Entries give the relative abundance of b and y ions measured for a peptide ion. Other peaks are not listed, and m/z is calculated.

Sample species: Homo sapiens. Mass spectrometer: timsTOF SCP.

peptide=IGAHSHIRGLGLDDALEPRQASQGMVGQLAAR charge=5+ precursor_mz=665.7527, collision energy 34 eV
246.156 | 120 <y2>
279.672 | 421 <y5++>
317.193 | 291 <y3>
379.209 | 55 <b4>
430.277 | 185 <y4>
465.257 | 314 <b9++>
466.241 | 157 <b5>
521.799 | 208 <b10++>
550.310 | 421 <b11++>
558.336 | 282 <y5>
559.293 | 166 <y11++>
603.300 | 240 <b6>
606.852 | 342 <b12++>
615.357 | 999 <y6>
714.426 | 324 <y7>
716.384 | 213 <b7>
721.879 | 513 <b14++>
757.397 | 495 <b15++>
785.418 | 356 <y15++>
813.939 | 240 <b16++>
845.466 | 106 <y8>
872.485 | 264 <b8>
878.460 | 222 <b17++>
902.488 | 245 <y9>
906.481 | 231 <y17++>

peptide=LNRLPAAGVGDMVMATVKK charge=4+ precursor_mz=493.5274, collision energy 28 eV
275.208 | 999 <y2>
339.204 | 563 <y6++>
374.276 | 555 <y3>
384.235 | 444 <b3>
388.739 | 709 <y7++>
397.238 | 692 <b8++>
446.772 | 555 <b9++>
454.259 | 828 <y8++>
475.283 | 862 <b10++>
475.324 | 367 <y4>
497.319 | 956 <b4>
532.796 | 487 <b11++>
540.283 | 606 <y10++>
546.361 | 794 <y5>
589.817 | 222 <y11++>
594.372 | 393 <b5>
598.316 | 461 <b12++>
618.328 | 196 <y12++>
665.409 | 572 <b6>
677.401 | 410 <y6>
736.446 | 376 <b7>
776.470 | 307 <y7>
793.468 | 512 <b8>
892.536 | 188 <b9>
1022.537 | 418 <y9>
1064.585 | 359 <b11>
1079.559 | 341 <y10>

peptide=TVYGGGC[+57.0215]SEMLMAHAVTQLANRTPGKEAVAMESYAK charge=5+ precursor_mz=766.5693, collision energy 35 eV
201.123 | 771 <b2>
218.150 | 552 <y2>
364.187 | 105 <b3>
381.213 | 495 <y3>
468.245 | 847 <y4>
478.230 | 866 <b5>
597.288 | 333 <y5>
690.845 | 561 <y13++>
728.328 | 380 <y6>
799.365 | 514 <y7>
876.441 | 438 <y16++>
898.434 | 999 <y8>
911.959 | 580 <y17++>
968.501 | 466 <y18++>
969.471 | 371 <y9>
1083.055 | 380 <y20++>
1098.514 | 352 <y10>
1132.589 | 419 <y21++>
1236.637 | 171 <y23++>

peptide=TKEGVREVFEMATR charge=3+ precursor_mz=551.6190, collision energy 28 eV
258.145 | 565 <b5++>
347.204 | 949 <y3>
359.193 | 585 <b3>
377.681 | 818 <y6++>
416.214 | 575 <b4>
478.244 | 726 <y4>
515.282 | 242 <b5>
523.785 | 545 <b9++>
569.787 | 565 <y9++>
607.287 | 353 <y5>
619.322 | 535 <y10++>
647.832 | 898 <y11++>
653.827 | 585 <b11++>
689.345 | 747 <b12++>
712.354 | 979 <y12++>
739.869 | 928 <b13++>
754.355 | 686 <y6>
776.401 | 999 <y13++>
853.424 | 212 <y7>
982.466 | 232 <y8>

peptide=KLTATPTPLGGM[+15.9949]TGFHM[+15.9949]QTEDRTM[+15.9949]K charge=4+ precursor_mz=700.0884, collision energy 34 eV
294.148 | 483 <y2>
343.234 | 864 <b3>
357.213 | 741 <b7++>
414.271 | 719 <b4>
490.792 | 258 <b10++>
515.319 | 741 <b5>
519.303 | 898 <b11++>
654.787 | 999 <y10++>
666.324 | 202 <y5>
713.419 | 382 <b7>
756.832 | 786 <y12++>
795.367 | 797 <y6>
887.437 | 606 <b17++>
896.414 | 314 <y7>
937.895 | 236 <y16++>
994.437 | 640 <y17++>
1001.990 | 528 <b19++>
1024.473 | 449 <y8>
1042.964 | 213 <y18++>
1326.117 | 101 <b24++>

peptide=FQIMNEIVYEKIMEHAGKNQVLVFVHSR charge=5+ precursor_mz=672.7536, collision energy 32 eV
276.134 | 493 <b2>
389.218 | 259 <b3>
399.210 | 999 <y3>
498.278 | 506 <y4>
634.302 | 382 <b5>
645.347 | 801 <y5>
727.915 | 629 <y13++>
744.415 | 950 <y6>
763.344 | 518 <b6>
796.444 | 567 <y14++>
857.499 | 136 <y7>
956.568 | 728 <y8>
1084.626 | 123 <y9>

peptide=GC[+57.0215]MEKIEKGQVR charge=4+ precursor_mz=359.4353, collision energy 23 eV
274.187 | 752 <y2>
358.706 | 999 <y6++>
402.246 | 618 <y3>
415.248 | 566 <y7++>
459.267 | 803 <y4>
479.296 | 474 <y8++>
543.817 | 628 <y9++>
581.273 | 453 <b10++>
587.362 | 463 <y5>
716.405 | 453 <y6>
829.489 | 216 <y7>